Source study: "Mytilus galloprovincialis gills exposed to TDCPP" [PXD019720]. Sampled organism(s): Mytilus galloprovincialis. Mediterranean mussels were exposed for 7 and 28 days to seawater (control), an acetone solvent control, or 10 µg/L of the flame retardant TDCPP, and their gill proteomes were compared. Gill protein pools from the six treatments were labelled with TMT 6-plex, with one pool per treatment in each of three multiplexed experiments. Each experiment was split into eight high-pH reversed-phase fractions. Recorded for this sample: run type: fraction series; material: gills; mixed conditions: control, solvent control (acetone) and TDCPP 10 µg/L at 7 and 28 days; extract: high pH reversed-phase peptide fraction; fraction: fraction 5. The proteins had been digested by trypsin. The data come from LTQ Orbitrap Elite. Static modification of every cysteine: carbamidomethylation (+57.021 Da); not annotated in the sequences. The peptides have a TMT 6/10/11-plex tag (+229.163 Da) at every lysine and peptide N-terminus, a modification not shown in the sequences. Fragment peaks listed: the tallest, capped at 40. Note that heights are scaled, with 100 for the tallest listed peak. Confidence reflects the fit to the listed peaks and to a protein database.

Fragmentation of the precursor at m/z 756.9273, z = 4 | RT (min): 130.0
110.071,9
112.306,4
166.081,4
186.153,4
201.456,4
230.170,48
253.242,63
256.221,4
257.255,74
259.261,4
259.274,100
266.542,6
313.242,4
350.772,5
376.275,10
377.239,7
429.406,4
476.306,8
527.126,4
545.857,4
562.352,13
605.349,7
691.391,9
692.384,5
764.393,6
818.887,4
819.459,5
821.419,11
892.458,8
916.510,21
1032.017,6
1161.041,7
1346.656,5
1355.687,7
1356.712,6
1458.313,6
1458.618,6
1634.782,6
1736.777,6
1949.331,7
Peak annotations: 376.275 y1 +K, 562.352 y2 +W, 691.391 y3 +E, 819.459 y4 +Q, 916.510 y5 +P, 377.239 b1 +F, 476.306 b2 +V, 605.349 b3 +E, 692.384 b4 +S, 821.419 b5 +E, 892.458 b6 +A, 230.170 cleaved tag
Peptide call: FVESEAPEKEKFPQEWK, 99%
Theoretical neutral mass: 3023.6779 Da
Precursor mass error: +0.7 ppm
Explained intensity: 29%
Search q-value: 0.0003